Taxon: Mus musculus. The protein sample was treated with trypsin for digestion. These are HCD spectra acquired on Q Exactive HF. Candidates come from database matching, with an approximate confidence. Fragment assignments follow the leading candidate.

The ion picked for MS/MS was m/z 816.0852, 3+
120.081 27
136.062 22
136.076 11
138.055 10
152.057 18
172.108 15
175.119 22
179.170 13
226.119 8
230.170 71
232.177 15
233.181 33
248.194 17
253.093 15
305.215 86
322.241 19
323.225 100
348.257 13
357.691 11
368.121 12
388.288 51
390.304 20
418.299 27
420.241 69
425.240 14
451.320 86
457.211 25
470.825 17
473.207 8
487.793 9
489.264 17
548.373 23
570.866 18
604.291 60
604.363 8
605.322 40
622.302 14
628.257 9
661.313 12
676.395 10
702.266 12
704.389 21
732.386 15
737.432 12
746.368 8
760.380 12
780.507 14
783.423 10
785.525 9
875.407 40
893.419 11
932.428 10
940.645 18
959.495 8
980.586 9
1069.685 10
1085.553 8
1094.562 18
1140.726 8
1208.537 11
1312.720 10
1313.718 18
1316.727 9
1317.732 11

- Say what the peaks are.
  451.320 y1 +K[TMTpro] | 940.645 y3 +GK[TMTpro] | 470.825 y3++ | 1069.685 y4 +E | 1140.726 y5 +A | 570.866 y5++ | 737.432 y8++ +GFE | 420.241 b1 +[TMTpro]-D | 702.266 b3 +S[Phospho]D | 489.264 b2-H3PO4 | 604.291 b3-H3PO4 | 661.313 b4-H3PO4 | 760.380 b5-H3PO4 | 875.407 b6-H3PO4 | 932.428 b7-H3PO4 | 1208.537 b9-H3PO4 | 783.423 prec-H3PO4+++ | 120.081 Imm-F | 305.215 intact tag

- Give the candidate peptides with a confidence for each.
  1) [TMTpro]-DS[Phospho]DGVDGFEAEGK[TMTpro]K[TMTpro] (99%)

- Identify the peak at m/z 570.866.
  Peak at m/z 570.866, assigned y5++: the last 5 residues (AEGKK), charge 2+.

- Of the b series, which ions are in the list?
  b1 and b3.

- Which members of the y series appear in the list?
  y1, y3, y4, y5 and y8.